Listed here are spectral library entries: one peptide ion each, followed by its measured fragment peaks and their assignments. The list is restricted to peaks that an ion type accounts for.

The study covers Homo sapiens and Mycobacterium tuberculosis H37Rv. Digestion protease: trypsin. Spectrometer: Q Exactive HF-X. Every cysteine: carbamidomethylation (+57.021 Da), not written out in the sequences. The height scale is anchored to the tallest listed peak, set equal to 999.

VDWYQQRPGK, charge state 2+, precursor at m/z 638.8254
101.071	46	immonium Q
129.102	252	y1-H2O
130.086	74	y1-NH3
136.076	166	immonium Y
147.113	134	y1
159.091	999	immonium W
187.107	103	a2
204.134	38	y2
215.103	132	b2
274.118	82	int(DW-CO)
292.129	32	int(YQ)
301.186	193	y3
302.113	112	int(DW)
322.154	158	int(WY-CO)
348.692	24	y6-NH3 2+
350.149	36	int(WY)
383.170	32	b3-H2O
401.181	172	b3
413.225	26	int(QQR)
438.737	105	y7 2+
457.287	142	y4
465.175	23	int(DWY)
523.264	166	y8-NH3 2+
531.777	302	y8 2+
536.250	22	a4
564.243	26	b4
568.320	25	y5-NH3
576.287	34	int(YQQR)
585.348	260	y5
589.290	207	y9 2+
629.818	25	parent-H2O 2+
630.314	27	parent-NH3 2+
696.378	131	y6-NH3
713.404	608	y6
859.441	79	y7-NH3
876.468	679	y7
948.461	25	a7
976.462	110	b7
1062.545	273	y8
1160.542	31	y9-NH3
1177.573	148	y9
Probability correct: 99%